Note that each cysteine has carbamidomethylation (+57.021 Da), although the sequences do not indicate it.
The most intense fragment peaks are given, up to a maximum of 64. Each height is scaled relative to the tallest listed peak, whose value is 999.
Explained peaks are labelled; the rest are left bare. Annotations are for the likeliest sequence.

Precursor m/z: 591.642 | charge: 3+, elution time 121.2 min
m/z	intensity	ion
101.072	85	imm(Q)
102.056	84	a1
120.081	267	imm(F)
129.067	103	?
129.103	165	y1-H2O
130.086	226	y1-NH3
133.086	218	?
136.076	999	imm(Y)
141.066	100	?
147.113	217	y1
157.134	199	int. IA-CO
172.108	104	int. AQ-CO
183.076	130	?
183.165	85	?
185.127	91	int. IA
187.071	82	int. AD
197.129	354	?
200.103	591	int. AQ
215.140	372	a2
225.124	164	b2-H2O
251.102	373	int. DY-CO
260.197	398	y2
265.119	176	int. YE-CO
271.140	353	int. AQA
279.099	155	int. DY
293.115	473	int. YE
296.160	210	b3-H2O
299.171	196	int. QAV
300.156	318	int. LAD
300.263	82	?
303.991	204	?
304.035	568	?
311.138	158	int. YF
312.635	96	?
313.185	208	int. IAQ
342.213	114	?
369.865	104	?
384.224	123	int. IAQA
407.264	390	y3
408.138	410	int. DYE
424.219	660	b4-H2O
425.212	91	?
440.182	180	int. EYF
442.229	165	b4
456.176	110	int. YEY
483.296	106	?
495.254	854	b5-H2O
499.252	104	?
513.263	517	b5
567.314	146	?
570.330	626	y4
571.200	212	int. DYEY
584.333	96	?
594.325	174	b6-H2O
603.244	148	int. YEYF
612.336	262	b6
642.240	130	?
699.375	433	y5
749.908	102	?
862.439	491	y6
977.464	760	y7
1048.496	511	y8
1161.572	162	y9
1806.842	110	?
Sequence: EIAQAVLADYEYFLK - 99%
Elemental formula: C84H125N17O25; Theoretical neutral mass: 1771.9033 Da; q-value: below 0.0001; Taxon: Helicobacter cinaedi

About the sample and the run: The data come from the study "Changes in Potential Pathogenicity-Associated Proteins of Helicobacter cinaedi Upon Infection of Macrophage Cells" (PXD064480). Sampled organism(s): Helicobacter cinaedi CCUG 18818 = ATCC BAA-847. Bacterial cells lysed in SDS/urea, reduced with DTT, alkylated with iodoacetamide, trypsin digested, StageTip desalted; nanoLC on 50 cm C18 column, Q Exactive HF-X DDA top-15 HCD; Mascot and X! Tandem search. Protein cleavage by trypsin.